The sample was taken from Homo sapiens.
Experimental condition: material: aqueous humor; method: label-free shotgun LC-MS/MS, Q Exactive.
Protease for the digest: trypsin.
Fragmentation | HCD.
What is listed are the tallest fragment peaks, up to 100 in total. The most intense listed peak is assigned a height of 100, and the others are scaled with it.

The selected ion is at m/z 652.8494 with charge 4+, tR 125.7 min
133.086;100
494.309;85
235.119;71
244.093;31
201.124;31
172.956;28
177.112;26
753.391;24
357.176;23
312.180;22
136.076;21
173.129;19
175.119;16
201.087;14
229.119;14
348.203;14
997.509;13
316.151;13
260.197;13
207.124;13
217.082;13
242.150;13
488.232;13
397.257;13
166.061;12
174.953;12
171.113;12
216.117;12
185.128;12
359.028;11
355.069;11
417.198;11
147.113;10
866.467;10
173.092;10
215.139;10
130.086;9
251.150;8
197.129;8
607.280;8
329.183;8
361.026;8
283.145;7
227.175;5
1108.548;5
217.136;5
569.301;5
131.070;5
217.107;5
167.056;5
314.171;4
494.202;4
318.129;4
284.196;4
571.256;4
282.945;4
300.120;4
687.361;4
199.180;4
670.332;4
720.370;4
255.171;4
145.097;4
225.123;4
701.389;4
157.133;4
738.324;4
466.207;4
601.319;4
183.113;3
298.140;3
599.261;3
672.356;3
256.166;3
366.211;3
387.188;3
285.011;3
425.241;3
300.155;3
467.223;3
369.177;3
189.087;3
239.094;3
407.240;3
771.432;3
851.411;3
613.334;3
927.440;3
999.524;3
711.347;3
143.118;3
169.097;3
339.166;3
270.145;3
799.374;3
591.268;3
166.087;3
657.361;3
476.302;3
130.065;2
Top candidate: VTSEVALAEILGADLQMLSGDPHLK at M+1 (prob. 0.90)
Modified residues: none
Chemical formula: C114H191N29O38S
Calculated mass: 2606.3626 Da
Bonds covered: 10 of 24
Observed mass: 2607.368 Da (M+1 peak)
Annotated peaks: 494.309 (y_4), 244.093 (int(GAD)), 201.124 (b_2), 753.391 (y_7), 357.176 (int(DLQ)), 173.129 (a_2), 348.203 (int(PHL)), 997.509 (y_9), 316.151 (int(SEV)), 260.197 (y_2), 242.150 (int(LGA)), 397.257 (y_3), 417.198 (b_4), 147.113 (y_1), 866.467 (y_8), 130.086 (y_1-NH3), 1108.548 (y_10-NH3), 314.171 (int(LAE)), 318.129 (int(TSE)), 284.196 (int(VAL)), 300.120 (int(TSE-H2O)), 183.113 (b_2-H2O), 298.140 (int(SEV-H2O)), 256.166 (int(ALA)), 387.188 (int(SEVA)), 300.155 (int(EVA)), 771.432 (b_8), 270.145 (b_3-H2O), 476.302 (y_4-H2O)